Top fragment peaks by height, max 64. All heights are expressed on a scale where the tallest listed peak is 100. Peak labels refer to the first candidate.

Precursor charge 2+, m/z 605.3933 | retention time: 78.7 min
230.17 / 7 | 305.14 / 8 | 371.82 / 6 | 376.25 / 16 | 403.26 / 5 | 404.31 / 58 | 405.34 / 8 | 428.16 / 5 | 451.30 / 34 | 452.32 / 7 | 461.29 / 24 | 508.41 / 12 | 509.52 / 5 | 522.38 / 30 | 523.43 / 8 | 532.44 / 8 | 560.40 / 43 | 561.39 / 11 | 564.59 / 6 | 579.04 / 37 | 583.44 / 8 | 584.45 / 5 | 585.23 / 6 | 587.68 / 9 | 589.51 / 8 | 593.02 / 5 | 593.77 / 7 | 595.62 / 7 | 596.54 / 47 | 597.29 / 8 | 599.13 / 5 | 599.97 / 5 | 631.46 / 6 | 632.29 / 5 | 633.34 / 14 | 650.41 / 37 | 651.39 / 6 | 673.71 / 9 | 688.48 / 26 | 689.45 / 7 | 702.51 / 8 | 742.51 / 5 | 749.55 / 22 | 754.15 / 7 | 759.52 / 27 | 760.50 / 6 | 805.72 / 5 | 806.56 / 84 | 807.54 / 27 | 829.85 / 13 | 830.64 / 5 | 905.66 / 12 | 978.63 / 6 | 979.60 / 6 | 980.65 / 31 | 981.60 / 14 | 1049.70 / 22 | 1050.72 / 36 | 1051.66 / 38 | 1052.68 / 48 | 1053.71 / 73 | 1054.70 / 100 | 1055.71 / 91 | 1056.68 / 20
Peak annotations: 451.30 = y1; 452.32 = y1 M+1; 461.29 = b2; 508.41 = y2; 509.52 = y2 M+1; 532.44 = a3; 560.40 = b3; 596.54 = precursor-H2O^2+; 631.46 = b4; 633.34 = y4-NH3; 650.41 = y4; 651.39 = y4 M+1; 702.51 = b5; 749.55 = y5; 759.52 = b6; 760.50 = b6 M+1
Sequences that fit:
- (tmtpro)-GVVAAGK(tmtpro) (prob. 85%)
- (tmtpro)-VGVAAGK(tmtpro) (prob. 10%)
Mass error: -1.4 ppm
Explained intensity: 24%
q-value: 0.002
Organism: Homo sapiens

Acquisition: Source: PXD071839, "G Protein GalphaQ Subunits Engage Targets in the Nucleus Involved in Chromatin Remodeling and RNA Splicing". The material is from Homo sapiens. Recorded for this sample: strain: HEK293A; material: cells; extract: streptavidin pulldown of biotinylated proteins; multiplexed conditions: Galphaq(Q209L)-TurboID, Galphaq(wild type)-TurboID, TurboID-CaaX control. enzyme=trypsin. The instrument was Orbitrap Fusion, and the fragmentation method was CID. Fragment tolerance: 0.5 m/z.